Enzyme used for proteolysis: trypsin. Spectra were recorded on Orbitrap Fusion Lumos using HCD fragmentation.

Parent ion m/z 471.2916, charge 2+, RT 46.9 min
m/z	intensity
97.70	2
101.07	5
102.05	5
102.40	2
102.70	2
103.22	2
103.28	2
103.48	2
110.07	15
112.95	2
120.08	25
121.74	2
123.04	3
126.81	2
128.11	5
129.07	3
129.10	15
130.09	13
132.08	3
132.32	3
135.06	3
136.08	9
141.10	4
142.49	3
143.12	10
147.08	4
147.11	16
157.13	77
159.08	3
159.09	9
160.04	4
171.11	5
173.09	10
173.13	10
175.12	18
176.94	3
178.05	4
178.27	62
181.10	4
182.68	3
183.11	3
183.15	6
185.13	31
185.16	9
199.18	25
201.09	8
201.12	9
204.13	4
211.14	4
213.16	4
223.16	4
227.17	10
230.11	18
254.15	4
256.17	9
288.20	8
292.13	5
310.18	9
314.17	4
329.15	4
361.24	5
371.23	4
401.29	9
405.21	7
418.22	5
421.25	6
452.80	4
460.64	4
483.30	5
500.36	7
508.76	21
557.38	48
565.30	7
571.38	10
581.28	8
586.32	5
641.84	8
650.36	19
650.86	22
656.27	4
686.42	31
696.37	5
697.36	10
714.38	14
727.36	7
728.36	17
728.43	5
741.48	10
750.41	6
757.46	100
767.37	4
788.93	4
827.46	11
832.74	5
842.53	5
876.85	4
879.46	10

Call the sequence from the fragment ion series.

The neutral mass of the precursor (m/z 471.2916, 2+) is 940.569 Da.

y ions: C-terminus first, starting mass water plus a proton (19.018):
y1 175.12: +156.10 = R
y2 288.20: +113.08 = L/I
y3 401.29: +113.09 = L/I
y4 500.36: +99.07 = V
y5 557.38: +57.02 = G
y6 686.42: +129.04 = E
y7 757.46: +71.04 = A
What remains between the final y ion and the whole peptide (MH+)? 184.12 = a gap that may be A + L/I (this step gives no order)

The b ladder begins at 1.007 (a proton) and is read from the N-terminus:
b2 185.13: +184.12 = a gap that may be A + L/I (this step gives no order)
b3 256.17: +71.04 = A

The steps fix [184.12]AEGVLLR, where a mass stands for residues that they leave open. L = Leu or Ile.

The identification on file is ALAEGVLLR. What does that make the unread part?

The gap of 184.12 is AL, calculated 184.121.
Total: 940.571 Da calculated, 940.569 Da from the precursor.

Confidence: 0.99
Peak identities: 102.05 -> imm E, 157.13 -> a2, 175.12 -> y1, 185.13 -> b2, 256.17 -> b3, 288.20 -> y2, 314.17 -> LAE internal, 401.29 -> y3, 500.36 -> y4, 557.38 -> y5, 686.42 -> y6, 757.46 -> y7
Probably mixed in: VTAVPTLLK, charge 2, m/z 471.30; its peaks: 147.11 -> y1, 201.12 -> b2, 371.23 -> b4, 571.38 -> y5, 741.48 -> y7, 842.53 -> y8